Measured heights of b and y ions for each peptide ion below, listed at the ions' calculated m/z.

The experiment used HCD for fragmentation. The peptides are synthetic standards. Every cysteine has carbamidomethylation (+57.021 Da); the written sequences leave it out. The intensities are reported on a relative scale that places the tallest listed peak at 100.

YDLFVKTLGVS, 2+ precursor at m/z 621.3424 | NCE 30
106.050 [28] y1
205.118 [13] y2
262.140 [3] y3
279.098 [100] b2
392.182 [50] b3
476.271 [8] y5
482.297 [2] y9++
539.250 [13] b4
604.366 [47] y6
638.318 [11] b5
703.435 [52] y7
766.413 [3] b6
850.503 [43] y8
867.461 [5] b7
963.587 [21] y9
980.545 [4] b8
1037.567 [34] b9
1078.614 [5] y10
1136.635 [3] b10

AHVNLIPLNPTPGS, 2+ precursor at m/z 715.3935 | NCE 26
106.050 [1] y1
209.103 [3] b2
260.124 [100] y3
308.172 [3] b3
361.172 [2] y4
458.225 [17] y5
486.785 [3] b9++
535.299 [17] b5
572.267 [6] y6
585.835 [5] b11++
648.383 [78] b6
782.404 [36] y8
858.520 [6] b8
895.488 [2] y9
972.562 [24] b9
1170.663 [43] b11

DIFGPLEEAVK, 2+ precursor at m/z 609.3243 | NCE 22
147.113 [4] y1
229.118 [41] b2
317.218 [1] y3
376.187 [13] b3
393.224 [17] y7++
421.735 [3] y8++
433.208 [11] b4
446.261 [2] y4
495.269 [100] y9++
551.811 [1] y10++
575.304 [3] y5
785.440 [27] y7
842.462 [45] y8
989.530 [42] y9
1071.536 [1] b10

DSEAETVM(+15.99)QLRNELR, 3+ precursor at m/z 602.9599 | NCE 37
175.119 [79] y1
203.066 [48] b2
266.148 [4] y4++
288.203 [100] y2
332.109 [25] b3
344.198 [5] y5++
400.741 [7] y6++
403.146 [9] b4
417.246 [4] y3
464.770 [12] y7++
531.289 [12] y4
538.287 [29] y8++
587.822 [21] y9++
638.346 [50] y10++
702.867 [50] y11++
738.385 [61] y12++
802.907 [14] y13++